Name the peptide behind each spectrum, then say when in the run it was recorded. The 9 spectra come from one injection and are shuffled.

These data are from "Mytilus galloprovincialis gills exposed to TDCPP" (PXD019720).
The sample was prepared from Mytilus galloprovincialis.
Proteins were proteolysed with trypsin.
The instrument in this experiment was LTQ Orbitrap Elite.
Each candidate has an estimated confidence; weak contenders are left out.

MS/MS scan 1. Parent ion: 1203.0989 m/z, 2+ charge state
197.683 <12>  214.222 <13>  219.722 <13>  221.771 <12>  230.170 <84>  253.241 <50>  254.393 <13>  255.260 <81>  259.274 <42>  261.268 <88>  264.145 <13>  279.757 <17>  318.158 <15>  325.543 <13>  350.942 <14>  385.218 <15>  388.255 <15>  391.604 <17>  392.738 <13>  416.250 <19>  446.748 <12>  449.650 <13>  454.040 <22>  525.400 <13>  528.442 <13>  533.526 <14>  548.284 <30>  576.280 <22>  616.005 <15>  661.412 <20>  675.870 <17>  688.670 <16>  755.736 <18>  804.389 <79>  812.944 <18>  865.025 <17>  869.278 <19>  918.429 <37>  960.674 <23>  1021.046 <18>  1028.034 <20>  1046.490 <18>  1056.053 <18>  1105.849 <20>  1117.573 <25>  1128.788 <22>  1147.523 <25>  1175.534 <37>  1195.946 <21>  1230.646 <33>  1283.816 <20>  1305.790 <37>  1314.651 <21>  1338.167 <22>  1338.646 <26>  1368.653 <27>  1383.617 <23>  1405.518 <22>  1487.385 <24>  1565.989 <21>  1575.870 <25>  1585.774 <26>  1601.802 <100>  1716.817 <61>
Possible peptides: {"(tmt)-WC(cam)LDNQEIC(cam)SNLIQNLR": "almost certain"}
Fragment matches: {"230.170": "tag ion", "385.218": "y3-NH3", "388.255": "a1", "416.250": "b1", "548.284": "a2", "576.280": "b2", "804.389": "b4", "918.429": "b5", "1046.490": "b6", "1117.573": "y9", "1175.534": "b7", "1230.646": "y10", "1601.802": "y13", "1716.817": "y14"}
RT (min): 184.9

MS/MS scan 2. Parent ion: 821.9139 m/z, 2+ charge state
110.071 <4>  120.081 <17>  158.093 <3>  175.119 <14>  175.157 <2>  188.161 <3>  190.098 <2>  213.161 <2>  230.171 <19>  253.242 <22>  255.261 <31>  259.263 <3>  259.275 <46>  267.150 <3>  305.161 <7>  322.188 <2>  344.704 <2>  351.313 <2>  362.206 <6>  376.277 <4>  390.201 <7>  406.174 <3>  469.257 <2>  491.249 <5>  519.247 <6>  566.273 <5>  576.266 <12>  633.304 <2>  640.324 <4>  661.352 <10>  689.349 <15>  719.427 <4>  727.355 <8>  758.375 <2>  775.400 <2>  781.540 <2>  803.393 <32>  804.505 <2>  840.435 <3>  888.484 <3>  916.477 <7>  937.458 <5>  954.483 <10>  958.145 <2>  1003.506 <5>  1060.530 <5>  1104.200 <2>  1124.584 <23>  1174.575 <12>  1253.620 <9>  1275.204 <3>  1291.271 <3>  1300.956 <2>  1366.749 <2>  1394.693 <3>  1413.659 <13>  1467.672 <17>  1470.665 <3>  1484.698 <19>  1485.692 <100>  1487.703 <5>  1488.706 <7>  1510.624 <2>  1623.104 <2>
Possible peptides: {"(tmt)-C(cam)EGINISGNFFR": "almost certain"}
Fragment matches: {"120.081": "immonium F", "158.093": "y1-NH3", "175.119": "y1", "230.171": "tag ion", "305.161": "y2-NH3", "322.188": "y2", "362.206": "a1", "390.201": "b1", "406.174": "SGNF internal", "469.257": "y3", "491.249": "a2", "519.247": "b2", "566.273": "y4-NH3", "576.266": "b3", "640.324": "y5", "661.352": "a4", "689.349": "b4", "727.355": "y6", "775.400": "a5", "803.393": "b5", "840.435": "y7", "888.484": "a6", "916.477": "b6", "937.458": "y8-NH3", "954.483": "y8", "1003.506": "b7", "1060.530": "b8", "1124.584": "y10", "1174.575": "b9", "1253.620": "y11"}
RT (min): 145.0

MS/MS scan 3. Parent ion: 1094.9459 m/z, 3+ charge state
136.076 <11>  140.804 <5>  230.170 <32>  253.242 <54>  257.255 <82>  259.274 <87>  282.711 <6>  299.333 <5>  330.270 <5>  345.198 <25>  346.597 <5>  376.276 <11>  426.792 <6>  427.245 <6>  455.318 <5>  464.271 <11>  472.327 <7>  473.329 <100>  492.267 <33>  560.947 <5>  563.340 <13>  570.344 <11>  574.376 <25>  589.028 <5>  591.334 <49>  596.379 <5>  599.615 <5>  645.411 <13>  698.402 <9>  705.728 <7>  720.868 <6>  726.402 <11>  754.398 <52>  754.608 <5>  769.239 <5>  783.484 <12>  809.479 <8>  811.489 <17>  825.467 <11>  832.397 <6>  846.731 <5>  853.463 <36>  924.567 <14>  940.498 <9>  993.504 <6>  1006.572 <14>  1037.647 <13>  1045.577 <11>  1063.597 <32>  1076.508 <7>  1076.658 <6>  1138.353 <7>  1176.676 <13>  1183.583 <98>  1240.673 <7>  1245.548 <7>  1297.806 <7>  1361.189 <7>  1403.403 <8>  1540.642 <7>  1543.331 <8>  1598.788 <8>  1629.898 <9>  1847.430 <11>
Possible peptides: {"(tmt)-DFVYVSQDPK(tmt)DQLLLGPTYATPK(tmt)": "almost certain"}
Fragment matches: {"136.076": "immonium Y", "230.170": "tag ion", "345.198": "b1", "376.276": "y1", "455.318": "y2-H2O", "464.271": "a2", "473.329": "y2", "492.267": "b2", "563.340": "a3", "570.344": "DPK(tmt) internal", "574.376": "y3", "591.334": "b3", "645.411": "y4", "698.402": "QDPK(tmt) internal", "726.402": "a4", "754.398": "b4", "811.489": "PK(tmt)DQL internal", "825.467": "a5", "853.463": "b5", "924.567": "PK(tmt)DQLL internal", "940.498": "b6", "1006.572": "y7", "1045.577": "y8-H2O", "1063.597": "y8", "1176.676": "y9", "1183.583": "b8"}
RT (min): 175.5

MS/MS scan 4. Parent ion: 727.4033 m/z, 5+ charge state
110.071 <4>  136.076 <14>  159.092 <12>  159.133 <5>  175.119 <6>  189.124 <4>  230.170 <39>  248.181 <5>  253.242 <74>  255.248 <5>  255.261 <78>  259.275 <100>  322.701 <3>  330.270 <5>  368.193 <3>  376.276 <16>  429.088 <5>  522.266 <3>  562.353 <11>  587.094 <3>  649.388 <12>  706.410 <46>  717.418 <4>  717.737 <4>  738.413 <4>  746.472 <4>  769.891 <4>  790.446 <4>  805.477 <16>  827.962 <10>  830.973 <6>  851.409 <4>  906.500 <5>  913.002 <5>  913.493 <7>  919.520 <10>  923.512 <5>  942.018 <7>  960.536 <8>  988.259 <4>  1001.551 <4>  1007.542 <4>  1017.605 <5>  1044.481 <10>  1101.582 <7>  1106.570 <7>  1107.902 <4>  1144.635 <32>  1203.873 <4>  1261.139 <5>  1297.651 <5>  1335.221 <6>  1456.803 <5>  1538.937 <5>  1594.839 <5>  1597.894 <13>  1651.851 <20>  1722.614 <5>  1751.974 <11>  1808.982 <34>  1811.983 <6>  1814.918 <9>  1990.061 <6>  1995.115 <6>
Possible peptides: {"(tmt)-K(tmt)EEDK(tmt)DTQYGPGPSLRPQNVGSWK(tmt)": "almost certain"}
Fragment matches: {"136.076": "immonium Y", "159.092": "immonium W", "230.170": "tag ion", "376.276": "y1", "562.353": "y2", "649.388": "y3", "706.410": "y4", "790.446": "y12-H2O^2", "805.477": "y5", "827.962": "y13^2", "913.002": "b9^2", "919.520": "y6", "960.536": "b4", "1101.582": "b14-H2O^2", "1144.635": "y8", "1597.894": "y12", "1751.974": "y14", "1808.982": "y15"}
RT (min): 105.2

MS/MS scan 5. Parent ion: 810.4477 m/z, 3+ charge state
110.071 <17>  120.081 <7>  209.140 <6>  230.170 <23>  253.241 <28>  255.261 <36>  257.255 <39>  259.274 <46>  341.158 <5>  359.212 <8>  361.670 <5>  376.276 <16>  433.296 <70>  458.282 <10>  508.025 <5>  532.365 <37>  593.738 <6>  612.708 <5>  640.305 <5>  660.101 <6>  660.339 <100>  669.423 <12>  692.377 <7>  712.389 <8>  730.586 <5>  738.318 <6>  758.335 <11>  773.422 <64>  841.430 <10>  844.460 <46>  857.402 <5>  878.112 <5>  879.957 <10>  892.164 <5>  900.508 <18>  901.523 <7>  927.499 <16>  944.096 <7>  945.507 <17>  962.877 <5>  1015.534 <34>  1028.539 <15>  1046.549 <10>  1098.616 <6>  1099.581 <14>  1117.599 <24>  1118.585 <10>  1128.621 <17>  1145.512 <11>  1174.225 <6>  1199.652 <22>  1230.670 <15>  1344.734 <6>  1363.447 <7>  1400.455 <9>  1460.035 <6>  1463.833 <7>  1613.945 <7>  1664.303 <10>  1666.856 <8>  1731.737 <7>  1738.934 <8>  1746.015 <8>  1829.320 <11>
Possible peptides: {"(tmt)-EVSDIATTAIALDSGSHVGK(tmt)": "almost certain"}
Fragment matches: {"110.071": "immonium H", "230.170": "tag ion", "359.212": "b1", "376.276": "y1", "433.296": "y2", "458.282": "b2", "532.365": "y3", "660.339": "b4", "669.423": "y4", "773.422": "b5", "844.460": "b6", "900.508": "y7", "927.499": "b7-H2O", "945.507": "b7", "1015.534": "y8", "1028.539": "b8-H2O", "1046.549": "b8", "1099.581": "b9-H2O", "1117.599": "b9", "1128.621": "y9", "1199.652": "y10", "1230.670": "b10"}
RT (min): 146.2

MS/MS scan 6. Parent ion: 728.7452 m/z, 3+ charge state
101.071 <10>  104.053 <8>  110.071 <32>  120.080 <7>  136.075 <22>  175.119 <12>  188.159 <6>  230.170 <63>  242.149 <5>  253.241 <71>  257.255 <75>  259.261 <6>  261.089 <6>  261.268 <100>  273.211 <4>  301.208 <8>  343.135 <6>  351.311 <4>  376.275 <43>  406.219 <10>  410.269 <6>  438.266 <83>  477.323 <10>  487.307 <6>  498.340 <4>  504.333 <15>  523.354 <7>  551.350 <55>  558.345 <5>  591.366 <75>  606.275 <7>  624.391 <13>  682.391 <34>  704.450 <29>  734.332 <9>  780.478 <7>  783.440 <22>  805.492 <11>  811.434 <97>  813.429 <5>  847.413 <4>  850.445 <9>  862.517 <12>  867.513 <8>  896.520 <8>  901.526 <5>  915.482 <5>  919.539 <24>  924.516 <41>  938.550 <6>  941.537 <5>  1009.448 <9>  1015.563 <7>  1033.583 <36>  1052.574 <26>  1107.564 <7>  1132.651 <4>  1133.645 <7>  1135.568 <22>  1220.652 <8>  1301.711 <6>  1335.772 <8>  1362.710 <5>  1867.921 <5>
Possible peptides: {"(tmt)-AHIMEIQVNGGTISQK(tmt)": "almost certain"}
Fragment matches: {"101.071": "immonium Q", "104.053": "immonium M", "110.071": "immonium H", "230.170": "tag ion", "242.149": "IQ internal", "261.089": "ME internal", "273.211": "a1", "301.208": "b1", "376.275": "y1", "406.219": "b5^2", "410.269": "a2", "438.266": "b2", "487.307": "y2-NH3", "504.333": "y2", "523.354": "a3", "551.350": "b3", "591.366": "y3", "682.391": "b4", "704.450": "y4", "783.440": "a5", "805.492": "y5", "811.434": "b5", "862.517": "y6", "896.520": "a6", "901.526": "y7-H2O", "919.539": "y7", "924.516": "b6", "1015.563": "y8-H2O", "1033.583": "y8", "1052.574": "b7", "1132.651": "y9", "1362.710": "b11-NH3"}
RT (min): 111.1

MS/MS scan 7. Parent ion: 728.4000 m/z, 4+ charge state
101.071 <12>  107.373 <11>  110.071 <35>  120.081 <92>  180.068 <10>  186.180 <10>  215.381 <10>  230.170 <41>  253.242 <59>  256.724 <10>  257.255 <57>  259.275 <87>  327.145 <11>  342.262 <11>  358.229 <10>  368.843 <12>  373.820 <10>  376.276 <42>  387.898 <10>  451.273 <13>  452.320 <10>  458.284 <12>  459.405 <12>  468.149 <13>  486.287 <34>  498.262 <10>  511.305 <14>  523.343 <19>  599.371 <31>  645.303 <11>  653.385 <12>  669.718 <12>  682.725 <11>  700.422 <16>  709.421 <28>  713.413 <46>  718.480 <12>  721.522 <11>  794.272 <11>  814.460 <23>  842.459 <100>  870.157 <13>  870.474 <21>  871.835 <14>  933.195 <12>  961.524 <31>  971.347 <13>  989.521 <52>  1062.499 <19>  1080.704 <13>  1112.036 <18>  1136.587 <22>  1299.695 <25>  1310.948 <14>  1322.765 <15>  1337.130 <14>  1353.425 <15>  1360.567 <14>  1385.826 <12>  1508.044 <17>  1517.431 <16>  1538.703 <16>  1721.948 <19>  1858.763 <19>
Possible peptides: {"(tmt)-QQINEFFLAHK(tmt)EEEWFK(tmt)": "almost certain"}
Fragment matches: {"101.071": "immonium Q", "110.071": "immonium H", "120.081": "immonium F", "230.170": "tag ion", "358.229": "b1", "376.276": "y1", "458.284": "a2", "486.287": "b2", "523.343": "y2", "599.371": "b3", "709.421": "y3", "713.413": "b4", "814.460": "a5", "842.459": "b5", "961.524": "y11^2", "989.521": "b6", "1136.587": "b7"}
RT (min): 162.9

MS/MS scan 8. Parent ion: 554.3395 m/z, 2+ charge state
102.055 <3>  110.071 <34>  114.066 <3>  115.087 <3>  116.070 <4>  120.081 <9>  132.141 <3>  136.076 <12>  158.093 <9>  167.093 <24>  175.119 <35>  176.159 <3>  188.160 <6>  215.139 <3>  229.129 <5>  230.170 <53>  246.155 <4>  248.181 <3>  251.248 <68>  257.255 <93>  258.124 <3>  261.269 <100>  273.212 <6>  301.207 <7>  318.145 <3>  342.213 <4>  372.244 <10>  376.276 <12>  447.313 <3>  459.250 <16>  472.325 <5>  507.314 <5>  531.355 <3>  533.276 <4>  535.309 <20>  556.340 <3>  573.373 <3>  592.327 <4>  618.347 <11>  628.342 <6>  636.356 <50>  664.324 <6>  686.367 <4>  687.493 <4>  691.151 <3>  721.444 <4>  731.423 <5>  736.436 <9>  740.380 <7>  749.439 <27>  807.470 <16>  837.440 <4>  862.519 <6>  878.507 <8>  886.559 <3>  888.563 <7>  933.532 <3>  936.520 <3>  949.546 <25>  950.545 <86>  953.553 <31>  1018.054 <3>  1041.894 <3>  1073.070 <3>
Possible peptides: {"(tmt)-AAYTILAR": "almost certain"}
Fragment matches: {"136.076": "immonium Y", "158.093": "y1-NH3", "175.119": "y1", "229.129": "y2-NH3", "230.170": "tag ion", "246.155": "y2", "273.212": "a1", "301.207": "b1", "342.213": "y3-NH3", "372.244": "b2", "472.325": "y4", "507.314": "a3", "535.309": "b3", "556.340": "y5-NH3", "573.373": "y5", "618.347": "b4-H2O", "636.356": "b4", "721.444": "a5", "731.423": "b5-H2O", "736.436": "y6", "749.439": "b5", "807.470": "y7", "862.519": "b6"}
RT (min): 99.6

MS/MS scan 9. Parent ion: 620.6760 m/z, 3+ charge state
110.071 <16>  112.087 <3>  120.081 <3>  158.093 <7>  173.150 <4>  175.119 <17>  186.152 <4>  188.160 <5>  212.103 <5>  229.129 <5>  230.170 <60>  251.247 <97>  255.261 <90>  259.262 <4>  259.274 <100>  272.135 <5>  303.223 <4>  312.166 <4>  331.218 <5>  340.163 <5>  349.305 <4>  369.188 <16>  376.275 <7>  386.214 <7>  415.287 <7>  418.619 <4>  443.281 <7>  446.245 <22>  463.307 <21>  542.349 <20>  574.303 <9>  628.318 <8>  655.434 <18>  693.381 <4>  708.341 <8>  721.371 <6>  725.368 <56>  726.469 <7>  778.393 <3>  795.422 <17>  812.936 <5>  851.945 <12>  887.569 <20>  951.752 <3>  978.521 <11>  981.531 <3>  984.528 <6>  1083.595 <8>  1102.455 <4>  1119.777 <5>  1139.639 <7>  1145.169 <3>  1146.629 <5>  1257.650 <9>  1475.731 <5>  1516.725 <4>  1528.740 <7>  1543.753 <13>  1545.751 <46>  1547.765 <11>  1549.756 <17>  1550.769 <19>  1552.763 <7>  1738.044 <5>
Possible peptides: {"(tmt)-TDQFGK(tmt)PGGGAPNR": "almost certain"}
Fragment matches: {"112.087": "immonium R-NH3", "120.081": "immonium F", "158.093": "y1-NH3", "175.119": "y1", "212.103": "PGG internal", "229.129": "y4^2", "230.170": "tag ion", "272.135": "y2-NH3", "303.223": "a1", "331.218": "b1", "340.163": "GAPN internal", "369.188": "y3-NH3", "386.214": "y3", "446.245": "b2", "574.303": "b3", "628.318": "y7", "693.381": "b10-H2O^2", "708.341": "y8-NH3", "721.371": "b4", "725.368": "y8", "778.393": "b5", "1139.639": "y10"}
RT (min): 65.8